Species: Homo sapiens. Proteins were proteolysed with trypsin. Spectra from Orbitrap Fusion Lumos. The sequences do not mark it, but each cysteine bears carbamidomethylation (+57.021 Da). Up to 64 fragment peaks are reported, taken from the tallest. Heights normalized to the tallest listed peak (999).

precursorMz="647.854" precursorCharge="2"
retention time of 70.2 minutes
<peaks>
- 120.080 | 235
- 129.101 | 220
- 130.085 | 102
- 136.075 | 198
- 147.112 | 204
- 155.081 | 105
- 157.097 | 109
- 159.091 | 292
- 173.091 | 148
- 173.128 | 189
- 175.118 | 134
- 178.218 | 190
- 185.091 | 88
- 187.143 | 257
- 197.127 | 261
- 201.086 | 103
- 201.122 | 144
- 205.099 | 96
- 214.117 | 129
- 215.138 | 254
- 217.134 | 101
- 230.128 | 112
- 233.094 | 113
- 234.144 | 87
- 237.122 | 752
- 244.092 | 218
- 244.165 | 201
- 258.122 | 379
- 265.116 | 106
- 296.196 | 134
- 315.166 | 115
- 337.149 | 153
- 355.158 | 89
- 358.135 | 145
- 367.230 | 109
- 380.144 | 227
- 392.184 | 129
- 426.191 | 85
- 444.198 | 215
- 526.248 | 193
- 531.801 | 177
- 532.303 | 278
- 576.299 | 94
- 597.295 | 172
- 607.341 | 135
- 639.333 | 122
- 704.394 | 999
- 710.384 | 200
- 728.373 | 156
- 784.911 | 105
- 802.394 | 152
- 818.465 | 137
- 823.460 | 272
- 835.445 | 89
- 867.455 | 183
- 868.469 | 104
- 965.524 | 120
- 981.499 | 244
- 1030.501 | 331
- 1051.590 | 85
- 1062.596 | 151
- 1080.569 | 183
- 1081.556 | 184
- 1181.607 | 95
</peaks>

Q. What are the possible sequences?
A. ITVNYPPYISK - secure

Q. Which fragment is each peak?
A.
129.101 → y1-18
130.085 → y1-17
136.075 → Y immonium
147.112 → y1
187.143 → a2
197.127 → b2-18
215.138 → b2
234.144 → y2
296.196 → b3-18
315.166 → int TVN
607.341 → y5
639.333 → p-17^2+
704.394 → y6
867.455 → y7
981.499 → y8
1080.569 → y9
1181.607 → y10

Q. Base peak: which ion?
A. That's y6 at m/z 704.394, in other words the last 6 residues (PPYISK), charge 1+.